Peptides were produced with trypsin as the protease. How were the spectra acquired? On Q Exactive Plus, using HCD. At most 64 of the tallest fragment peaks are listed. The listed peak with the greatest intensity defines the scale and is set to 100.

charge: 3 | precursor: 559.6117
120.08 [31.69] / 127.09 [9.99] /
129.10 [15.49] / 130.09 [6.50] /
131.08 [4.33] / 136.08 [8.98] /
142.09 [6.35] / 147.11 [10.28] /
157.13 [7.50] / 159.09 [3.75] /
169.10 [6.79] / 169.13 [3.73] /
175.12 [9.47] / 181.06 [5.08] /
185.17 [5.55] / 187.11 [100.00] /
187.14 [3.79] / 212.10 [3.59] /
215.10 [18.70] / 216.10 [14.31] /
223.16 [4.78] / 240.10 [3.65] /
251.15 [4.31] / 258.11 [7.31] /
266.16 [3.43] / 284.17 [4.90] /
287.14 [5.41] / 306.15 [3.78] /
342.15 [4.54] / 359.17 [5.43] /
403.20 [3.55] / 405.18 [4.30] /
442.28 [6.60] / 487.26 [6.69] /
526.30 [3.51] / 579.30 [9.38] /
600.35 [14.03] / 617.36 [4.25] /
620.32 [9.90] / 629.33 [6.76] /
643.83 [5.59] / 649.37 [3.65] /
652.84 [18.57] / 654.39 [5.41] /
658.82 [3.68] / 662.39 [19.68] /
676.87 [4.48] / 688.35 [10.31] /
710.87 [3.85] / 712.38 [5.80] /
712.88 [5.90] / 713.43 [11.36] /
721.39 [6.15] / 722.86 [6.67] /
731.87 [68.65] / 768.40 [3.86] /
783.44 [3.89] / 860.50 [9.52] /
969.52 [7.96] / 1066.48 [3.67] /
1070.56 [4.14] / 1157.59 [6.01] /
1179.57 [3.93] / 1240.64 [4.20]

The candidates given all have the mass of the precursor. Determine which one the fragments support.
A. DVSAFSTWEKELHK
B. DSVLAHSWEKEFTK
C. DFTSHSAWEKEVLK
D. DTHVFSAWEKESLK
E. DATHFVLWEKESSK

Answer A: DVSAFSTWEKELHK. Count of matched b and y ions: 13 for A, 2 for B, 1 for C, 1 for D and 1 for E.

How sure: firm, 99%
Marked peaks:
120.08 → imm F
129.10 → y1-18
130.09 → y1-17
147.11 → y1
159.09 → imm W
187.11 → a2
215.10 → b2
223.16 → int LH-28
251.15 → int LH
266.16 → y2-18
284.17 → y2
306.15 → int SAF
526.30 → y4
579.30 → y9^2
643.83 → y10-18^2
652.84 → y10^2
654.39 → y5
688.35 → y11^2
722.86 → y12-18^2
731.87 → y12^2
783.44 → y6
969.52 → y7
1070.56 → y8
1157.59 → y9